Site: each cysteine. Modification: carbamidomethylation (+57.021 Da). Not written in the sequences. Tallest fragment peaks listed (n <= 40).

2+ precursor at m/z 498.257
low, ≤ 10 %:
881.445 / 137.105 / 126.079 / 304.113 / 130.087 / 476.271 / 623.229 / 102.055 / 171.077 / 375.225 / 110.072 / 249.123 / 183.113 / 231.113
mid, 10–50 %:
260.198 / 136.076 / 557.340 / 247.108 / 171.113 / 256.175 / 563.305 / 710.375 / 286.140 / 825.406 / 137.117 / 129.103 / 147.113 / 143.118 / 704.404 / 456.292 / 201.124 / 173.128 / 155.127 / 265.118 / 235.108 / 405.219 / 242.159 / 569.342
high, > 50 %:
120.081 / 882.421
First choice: IGN[Deamidated]FSTDIK
Confidence: 0.99
Mods: deamidation on N3; Elemental formula: C44H70N10O16; Matched intensity: 57%; Bonds covered: 8 of 8; Protein: Plastin-2 (LCP1, P13796); Protein positions: 286-294; Neutral mass: 994.499 Da; Stretches of unproven order: none
Peak labels: 147.11 [y1] | 260.20 [y2] | 375.23 [y3] | 476.27 [y4] | 563.31 [y5] | 710.38 [y6] | 825.41 [y7] | 882.42 [y8] | 171.11 [b2] | 286.14 [b3] | 129.10 [y1-H2O] | 130.09 [y1-NH3] | 143.12 [a2] | 235.11 [int FS] | 304.11 [int STD] | 120.08 [Imm-F]

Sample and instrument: The specimen is from Homo sapiens. The sample: material: formalin-fixed paraffin-embedded tumor tissue; clinical group: diffuse large B-cell lymphoma; mixed: patient tumor and super-SILAC cell line standard; extract: tryptic peptides, strong anion exchange fractionation. The digesting enzyme was trypsin. The peptide ions were fragmented by HCD.